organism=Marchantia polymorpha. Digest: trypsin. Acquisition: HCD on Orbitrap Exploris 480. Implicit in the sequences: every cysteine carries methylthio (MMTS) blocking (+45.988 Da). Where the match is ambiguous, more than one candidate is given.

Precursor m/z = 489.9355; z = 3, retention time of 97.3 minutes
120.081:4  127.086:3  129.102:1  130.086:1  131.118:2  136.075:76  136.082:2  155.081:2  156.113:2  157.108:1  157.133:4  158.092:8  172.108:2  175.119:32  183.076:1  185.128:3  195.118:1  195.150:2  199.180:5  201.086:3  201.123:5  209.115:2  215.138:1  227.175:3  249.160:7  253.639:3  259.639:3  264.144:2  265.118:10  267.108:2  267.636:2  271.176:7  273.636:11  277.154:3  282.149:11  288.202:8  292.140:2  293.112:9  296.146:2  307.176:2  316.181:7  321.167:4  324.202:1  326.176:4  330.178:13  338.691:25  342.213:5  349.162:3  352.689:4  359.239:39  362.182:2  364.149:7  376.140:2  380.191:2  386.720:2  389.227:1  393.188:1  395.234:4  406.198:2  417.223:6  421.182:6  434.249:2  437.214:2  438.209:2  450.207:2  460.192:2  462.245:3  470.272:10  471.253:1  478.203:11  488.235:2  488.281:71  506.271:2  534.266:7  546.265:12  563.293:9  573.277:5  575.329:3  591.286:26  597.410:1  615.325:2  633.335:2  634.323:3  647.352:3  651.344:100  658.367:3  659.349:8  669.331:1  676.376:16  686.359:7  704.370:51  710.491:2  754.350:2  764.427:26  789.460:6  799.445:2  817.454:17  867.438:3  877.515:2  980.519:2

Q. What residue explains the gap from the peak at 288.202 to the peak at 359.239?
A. The gap is 71.037, which matches alanine (A), residue mass 71.037.

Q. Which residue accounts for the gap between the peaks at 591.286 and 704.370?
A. Gap: 113.084 | Match: leucine or isoleucine (L/I) | Residue mass: 113.084

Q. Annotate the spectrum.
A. {"175.12": "y1", "288.20": "y2", "359.24": "y3", "488.28": "y4", "651.34": "y5", "326.18": "y5²⁺", "764.43": "y6", "877.52": "y7", "155.08": "b2", "349.16": "b4", "478.20": "b5", "591.29": "b6", "296.15": "b6²⁺", "704.37": "b7", "352.69": "b7²⁺", "817.45": "b8", "980.52": "b9", "157.11": "y1-H2O", "158.09": "y1-NH3", "271.18": "y2-NH3", "342.21": "y3-NH3", "470.27": "y4-H2O", "471.25": "y4-NH3", "633.34": "y5-H2O", "634.32": "y5-NH3", "460.19": "b5-H2O", "573.28": "b6-H2O", "686.36": "b7-H2O", "799.45": "b8-H2O", "127.09": "a2", "321.17": "a4", "450.21": "a5", "563.29": "a6", "676.38": "a7", "789.46": "a8", "157.13": "int(AL-CO)", "183.08": "int(EA-H2O)", "185.13": "int(AL)", "199.18": "int(LL-CO)", "201.09": "int(EA)", "227.18": "int(LL)", "249.16": "int(LY-CO)", "265.12": "int(YE-CO)", "267.11": "int(HE)", "277.15": "int(LY)", "292.14": "int(PGH)", "293.11": "int(YE)", "362.18": "int(HEL-H2O)", "364.15": "int(YEA)", "380.19": "int(HEL)", "406.20": "int(LYE)", "421.18": "int(PGHE)", "437.21": "int(GHEL)", "534.27": "int(PGHEL)", "647.35": "int(PGHELL)", "136.08": "imm. Y"}

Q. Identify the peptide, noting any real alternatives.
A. GPGHELLLYEALR [0.99]

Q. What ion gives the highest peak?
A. Assignment for m/z 651.344: y5, i.e. the last 5 residues (YEALR), charge 1+.

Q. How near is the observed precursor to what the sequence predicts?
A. Theory gives m/z 489.9367; the error is then -2.4 ppm.